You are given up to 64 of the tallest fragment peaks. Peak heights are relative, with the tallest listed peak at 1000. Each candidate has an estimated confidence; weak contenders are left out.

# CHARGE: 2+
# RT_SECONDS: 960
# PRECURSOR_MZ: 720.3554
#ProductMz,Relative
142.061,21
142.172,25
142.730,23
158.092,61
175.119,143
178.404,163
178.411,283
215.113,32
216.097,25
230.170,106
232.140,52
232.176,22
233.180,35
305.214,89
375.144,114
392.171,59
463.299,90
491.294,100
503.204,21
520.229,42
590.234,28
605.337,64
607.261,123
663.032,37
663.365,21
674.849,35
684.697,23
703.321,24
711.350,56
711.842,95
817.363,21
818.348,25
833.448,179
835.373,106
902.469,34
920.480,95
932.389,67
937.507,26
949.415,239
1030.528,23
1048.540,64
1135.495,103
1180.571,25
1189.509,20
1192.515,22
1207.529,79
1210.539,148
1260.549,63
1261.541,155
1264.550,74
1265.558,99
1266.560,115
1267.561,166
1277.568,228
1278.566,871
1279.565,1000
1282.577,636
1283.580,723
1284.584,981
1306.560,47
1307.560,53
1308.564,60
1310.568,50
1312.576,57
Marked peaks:
m/z 158.092: y1-NH3
m/z 175.119: y1
m/z 215.113: y2-NH3
m/z 232.140: y2
m/z 305.214: cleaved tag
m/z 375.144: y3-NH3
m/z 392.171: y3
m/z 463.299: a1
m/z 491.294: b1
m/z 503.204: y4-NH3
m/z 520.229: y4
m/z 590.234: y5-NH3
m/z 605.337: b2
m/z 607.261: y5
m/z 703.321: y6-NH3
m/z 711.350: precursor-H2O(2+)
m/z 711.842: precursor-NH3(2+)
m/z 817.363: y7-H2O
m/z 818.348: y7-NH3
m/z 833.448: b4
m/z 835.373: y7
m/z 902.469: b5-H2O
m/z 920.480: b5
m/z 932.389: y8-NH3
m/z 949.415: y8
m/z 1030.528: b6-H2O
m/z 1048.540: b6
Candidate peptides: {"[TMTpro]-WNDISQC[Carbamidomethyl]GR": "99%"}
Mods: a TMTpro tag on the N-terminus and carbamidomethylation on C7; Mass error: +1.0 ppm; Matched intensity: 24%; Bonds covered: 7 of 8; Order not shown by the fragments: D3-I4

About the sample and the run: Organism of origin: Homo sapiens. Recorded for this sample: strain: HCT116; material: cell lysate; extract: soluble fraction after 48-58 °C heat gradient; multiplexed treatments: water control, O-acetyl-ADP-ribose, ADP-ribose, nicotinamide, NAD, AMP (1 mM each). Protein digestion was performed with trypsin. The fragmentation method was HCD, and the measurements were made on Orbitrap Fusion Lumos.